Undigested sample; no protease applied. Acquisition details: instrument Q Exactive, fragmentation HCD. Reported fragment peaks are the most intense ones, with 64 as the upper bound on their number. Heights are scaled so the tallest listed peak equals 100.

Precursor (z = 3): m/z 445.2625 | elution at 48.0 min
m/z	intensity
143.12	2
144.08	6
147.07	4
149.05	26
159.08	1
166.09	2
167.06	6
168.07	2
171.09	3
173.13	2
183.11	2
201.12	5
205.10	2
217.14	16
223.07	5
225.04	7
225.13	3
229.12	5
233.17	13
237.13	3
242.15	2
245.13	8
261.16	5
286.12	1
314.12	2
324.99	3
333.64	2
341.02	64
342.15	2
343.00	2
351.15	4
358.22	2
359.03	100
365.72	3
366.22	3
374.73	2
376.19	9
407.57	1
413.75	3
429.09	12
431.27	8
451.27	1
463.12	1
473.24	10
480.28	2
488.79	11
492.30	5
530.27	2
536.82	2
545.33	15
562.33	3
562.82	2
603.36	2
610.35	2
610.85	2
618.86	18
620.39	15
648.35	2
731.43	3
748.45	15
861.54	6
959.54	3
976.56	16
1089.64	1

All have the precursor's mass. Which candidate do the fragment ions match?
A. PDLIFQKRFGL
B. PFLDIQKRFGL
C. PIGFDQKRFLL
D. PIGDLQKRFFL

(B)

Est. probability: 0.99
Matched peaks: [(492.30, "y4"), (620.39, "y5"), (748.45, "y6"), (374.73, "y6(2+)"), (861.54, "y7"), (431.27, "y7(2+)"), (976.56, "y8"), (488.79, "y8(2+)"), (1089.64, "y9"), (545.33, "y9(2+)"), (618.86, "y10(2+)"), (245.13, "b2"), (358.22, "b3"), (473.24, "b4"), (603.36, "y5-NH3"), (731.43, "y6-NH3"), (366.22, "y6-NH3(2+)"), (959.54, "y8-NH3"), (480.28, "y8-NH3(2+)"), (536.82, "y9-NH3(2+)"), (610.35, "y10-NH3(2+)"), (217.14, "a2"), (376.19, "int(FLD)"), (610.85, "y10-NH3(2+) M+1")]